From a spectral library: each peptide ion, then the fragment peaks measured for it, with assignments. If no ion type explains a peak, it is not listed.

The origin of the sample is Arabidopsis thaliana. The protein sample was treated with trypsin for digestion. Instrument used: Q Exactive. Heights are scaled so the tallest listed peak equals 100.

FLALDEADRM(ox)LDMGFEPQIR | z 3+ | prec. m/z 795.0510
513.320 / 21 "y4"
642.360 / 4 "y5"
754.869 / 9 "y12^2"
789.426 / 6 "y6"
846.444 / 14 "y7"
880.430 / 14 "y15-CH4SO^2"
912.422 / 19 "y15^2"
937.945 / 41 "y16-CH4SO^2"
969.940 / 47 "y16^2"
977.488 / 21 "y8"
994.483 / 38 "y17-CH4SO^2"
1026.478 / 28 "y17^2"
1029.998 / 83 "y18-CH4SO^2"
1061.995 / 100 "y18^2"
1075.477 / 6 "y9-NH3"
Confidence in the match: 95%